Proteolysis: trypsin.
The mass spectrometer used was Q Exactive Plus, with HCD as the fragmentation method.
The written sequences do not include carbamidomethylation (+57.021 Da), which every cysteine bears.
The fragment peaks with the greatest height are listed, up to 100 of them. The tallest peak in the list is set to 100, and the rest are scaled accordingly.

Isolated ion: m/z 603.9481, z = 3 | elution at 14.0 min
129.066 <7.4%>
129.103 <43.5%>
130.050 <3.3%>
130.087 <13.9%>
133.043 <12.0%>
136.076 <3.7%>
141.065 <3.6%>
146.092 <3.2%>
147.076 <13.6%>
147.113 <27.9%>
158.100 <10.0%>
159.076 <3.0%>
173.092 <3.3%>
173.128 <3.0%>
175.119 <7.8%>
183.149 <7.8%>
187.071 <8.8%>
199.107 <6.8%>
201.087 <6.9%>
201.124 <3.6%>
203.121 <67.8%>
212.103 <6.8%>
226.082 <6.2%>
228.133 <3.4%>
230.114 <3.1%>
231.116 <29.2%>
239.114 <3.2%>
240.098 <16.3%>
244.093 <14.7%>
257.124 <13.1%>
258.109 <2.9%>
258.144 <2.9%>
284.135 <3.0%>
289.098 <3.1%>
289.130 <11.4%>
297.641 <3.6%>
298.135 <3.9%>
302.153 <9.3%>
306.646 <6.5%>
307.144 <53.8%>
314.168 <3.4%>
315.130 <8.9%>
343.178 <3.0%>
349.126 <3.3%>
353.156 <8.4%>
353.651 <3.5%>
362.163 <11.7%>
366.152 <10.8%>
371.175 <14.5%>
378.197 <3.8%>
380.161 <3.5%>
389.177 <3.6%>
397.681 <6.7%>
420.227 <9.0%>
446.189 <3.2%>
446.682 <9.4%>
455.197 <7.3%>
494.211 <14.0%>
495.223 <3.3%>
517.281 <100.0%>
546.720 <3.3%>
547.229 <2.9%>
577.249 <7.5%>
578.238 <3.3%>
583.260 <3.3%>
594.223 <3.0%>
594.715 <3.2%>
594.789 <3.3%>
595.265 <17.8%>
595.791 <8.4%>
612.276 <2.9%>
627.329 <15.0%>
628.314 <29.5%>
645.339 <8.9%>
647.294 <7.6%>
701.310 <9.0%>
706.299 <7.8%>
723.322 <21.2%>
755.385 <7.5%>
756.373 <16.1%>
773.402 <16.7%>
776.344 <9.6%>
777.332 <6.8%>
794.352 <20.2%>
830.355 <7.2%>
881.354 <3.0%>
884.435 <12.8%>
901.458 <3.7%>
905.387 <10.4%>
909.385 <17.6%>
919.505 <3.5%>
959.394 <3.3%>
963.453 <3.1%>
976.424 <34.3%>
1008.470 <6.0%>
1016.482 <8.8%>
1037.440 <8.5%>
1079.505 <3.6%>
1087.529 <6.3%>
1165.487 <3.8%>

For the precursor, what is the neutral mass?
Using (m/z − 1.00728) × 3, the mass is 1808.822 Da.

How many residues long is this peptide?
Residues: 15.

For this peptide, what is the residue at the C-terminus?
Lysine, symbol K.

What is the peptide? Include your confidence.
#1 NNHQTQADQQQPLCK, 0.99

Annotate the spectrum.
147.11 is y1, 307.14 is y2, 420.23 is y3, 517.28 is y4, 645.34 is y5, 773.40 is y6, 901.46 is y7, 1016.48 is y8, 1087.53 is y9, 366.15 is b3, 494.21 is b4, 595.27 is b5, 298.14 is b5++, 723.32 is b6, 362.16 is b6++, 794.35 is b7, 397.68 is b7++, 909.39 is b8, 455.20 is b8++, 1037.44 is b9, 1165.49 is b10, 583.26 is b10++, 647.29 is b11++, 129.10 is y1-H2O, 130.09 is y1-NH3, 628.31 is y5-NH3, 756.37 is y6-NH3, 884.44 is y7-NH3, 349.13 is b3-NH3, 577.25 is b5-H2O, 578.24 is b5-NH3, 289.13 is b5-H2O++, 706.30 is b6-NH3, 353.16 is b6-H2O++, 353.65 is b6-NH3++, 776.34 is b7-H2O, 777.33 is b7-NH3, 446.19 is b8-H2O++, 446.68 is b8-NH3++, 159.08 is int(AD-CO), 187.07 is int(AD), 212.10 is int(QT-H2O), 230.11 is int(QT), 244.09 is int(DQ), 257.12 is int(QQ), 315.13 is int(QAD), 371.18 is int(PLC), 133.04 is immonium C(cam)